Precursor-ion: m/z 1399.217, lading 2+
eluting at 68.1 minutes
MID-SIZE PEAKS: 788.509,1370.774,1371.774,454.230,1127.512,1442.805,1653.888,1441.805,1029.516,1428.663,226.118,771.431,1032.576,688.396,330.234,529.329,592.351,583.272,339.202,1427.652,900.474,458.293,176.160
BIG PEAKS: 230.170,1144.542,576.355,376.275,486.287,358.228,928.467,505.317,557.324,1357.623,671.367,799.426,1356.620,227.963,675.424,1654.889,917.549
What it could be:
1) [+229.1629]-QQANQETDPDAPQLDELVAEK[+229.1629], 99%
PTMs: a TMT 6/10/11-plex tag on the N-terminus and a TMT 6/10/11-plex tag on K21 | Chemical formula: C113[13C]8H195N29[15N]2O44 | Calculated mass: 2796.4183 Da | Intensity explained: 94% | Backbone bonds with an ion: 17 of 20 | Protein: N(Alpha)-acetyltransferase 15/16, isoform A (Naa15-16, Q9VWI2) | Position in protein: 631-651 | Species: Drosophila melanogaster
Fragment ions: 376.275 y1, 505.317 y2, 576.355 y3, 675.424 y4, 788.509 y5, 917.549 y6, 1032.576 y7, 1370.774 y10, 1441.805 y11, 1653.888 y13, 358.228 b1, 486.287 b2, 557.324 b3, 671.367 b4, 799.426 b5, 928.467 b6, 1029.516 b7, 1144.542 b8, 1356.620 b10, 1427.652 b11, 1127.512 b8-NH3, 330.234 a1, 458.293 a2, 529.329 a3, 771.431 a5, 900.474 a6, 226.118 int(PQ), 339.202 int(PQL), 454.230 int(PQLD), 583.272 int(PQLDE), 230.170 intact tag, 1357.623 b10 isotope, 1371.774 y10 isotope, 1428.663 b11 isotope, 1442.805 y11 isotope, 1654.889 y13 isotope

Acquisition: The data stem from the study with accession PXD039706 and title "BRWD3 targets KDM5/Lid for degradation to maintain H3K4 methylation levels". The biological source of the sample is Drosophila melanogaster. Experimental condition: material: embryos; time: 18-24 h after egg laying; extract: anti-HA immunoprecipitation; mixed conditions: BRWD3-HA IP and Oregon-R control IP, 3 replicates each. Enzymatic digestion was performed using trypsin. Note that the data were acquired on Orbitrap Fusion with HCD fragmentation.